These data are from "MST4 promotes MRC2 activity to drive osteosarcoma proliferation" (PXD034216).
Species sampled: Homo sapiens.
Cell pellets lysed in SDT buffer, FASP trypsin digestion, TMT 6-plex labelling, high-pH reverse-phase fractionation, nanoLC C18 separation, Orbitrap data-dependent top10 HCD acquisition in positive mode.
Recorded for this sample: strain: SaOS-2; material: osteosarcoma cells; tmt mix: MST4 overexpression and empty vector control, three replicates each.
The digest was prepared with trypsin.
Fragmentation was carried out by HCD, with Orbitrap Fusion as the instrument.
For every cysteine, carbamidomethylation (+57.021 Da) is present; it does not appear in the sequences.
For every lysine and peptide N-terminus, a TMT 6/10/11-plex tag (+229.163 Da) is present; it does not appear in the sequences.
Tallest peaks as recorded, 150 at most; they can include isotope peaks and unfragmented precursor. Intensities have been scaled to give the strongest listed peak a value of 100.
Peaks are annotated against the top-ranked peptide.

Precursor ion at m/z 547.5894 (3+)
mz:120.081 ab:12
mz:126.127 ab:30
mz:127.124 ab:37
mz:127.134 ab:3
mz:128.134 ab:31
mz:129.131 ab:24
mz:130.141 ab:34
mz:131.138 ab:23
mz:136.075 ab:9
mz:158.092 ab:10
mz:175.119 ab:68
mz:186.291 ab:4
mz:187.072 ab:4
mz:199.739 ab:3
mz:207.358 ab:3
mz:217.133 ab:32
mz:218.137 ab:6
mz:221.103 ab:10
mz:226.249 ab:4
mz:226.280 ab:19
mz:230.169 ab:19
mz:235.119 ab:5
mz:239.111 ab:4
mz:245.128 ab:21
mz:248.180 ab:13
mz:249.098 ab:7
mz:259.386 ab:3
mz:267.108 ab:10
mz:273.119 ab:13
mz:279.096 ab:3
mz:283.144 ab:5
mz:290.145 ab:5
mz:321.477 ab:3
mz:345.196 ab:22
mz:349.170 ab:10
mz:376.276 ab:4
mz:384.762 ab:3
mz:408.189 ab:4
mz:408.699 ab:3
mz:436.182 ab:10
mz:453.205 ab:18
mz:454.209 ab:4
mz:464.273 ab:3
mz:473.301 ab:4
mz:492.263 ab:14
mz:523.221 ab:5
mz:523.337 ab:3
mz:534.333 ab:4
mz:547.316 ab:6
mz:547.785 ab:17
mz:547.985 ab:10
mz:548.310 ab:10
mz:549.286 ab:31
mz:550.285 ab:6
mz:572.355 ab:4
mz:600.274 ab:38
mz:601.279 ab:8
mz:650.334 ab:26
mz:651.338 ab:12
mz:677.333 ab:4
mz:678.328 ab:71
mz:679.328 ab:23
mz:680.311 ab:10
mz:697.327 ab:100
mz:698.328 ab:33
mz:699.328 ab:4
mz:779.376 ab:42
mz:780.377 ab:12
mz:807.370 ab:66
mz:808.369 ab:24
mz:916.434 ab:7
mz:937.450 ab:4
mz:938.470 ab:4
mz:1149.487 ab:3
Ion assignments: 175.119 y1 +R | 290.145 y2 +D | 453.205 y3 +Y | 600.274 y4 +F | 697.327 y5 +P | 349.170 y5^2+ | 1149.487 y9 | 345.196 b1 +D | 492.263 b2 +F | 549.286 b3 +G | 678.328 b4 +E | 807.370 b5 +E | 158.092 y1-NH3 | 273.119 y2-NH3 | 436.182 y3-NH3 | 464.273 a2 | 650.334 a4 | 779.376 a5 | 187.072 internal GE | 217.133 internal PF-CO | 235.119 internal HP | 239.111 internal EH-CO | 245.128 internal PF | 249.098 internal EH-H2O | 267.108 internal EH | 279.096 internal YD | 408.189 internal PFY | 523.221 internal PFYD | 120.081 imm. F | 136.075 imm. Y | 230.169 intact tag | 126.127 reporter ion | 127.124 reporter ion | 127.134 reporter ion | 128.134 reporter ion | 129.131 reporter ion | 130.141 reporter ion | 131.138 reporter ion | 218.137 internal PF-CO isotope | 454.209 y3 isotope | 550.285 b3 isotope | 601.279 y4 isotope | 651.338 a4 isotope | 679.328 b4 isotope | 698.328 y5 isotope | 699.328 y5 2nd isotope | 780.377 a5 isotope | 808.369 b5 isotope
Match: DFGEEHPFYDR
Assignment confidence: very high, 99%
Alternatives: none found
Chemical formula: C72[13C]4H102N17[15N]O23 | Calculated monoisotopic mass: 1639.7470 Da | Precursor error: -0.4 ppm | Explained intensity: 86% | Cleavages seen: 10 of 10 | Measured neutral mass: 1639.746 Da | Residues whose order the peaks leave open: none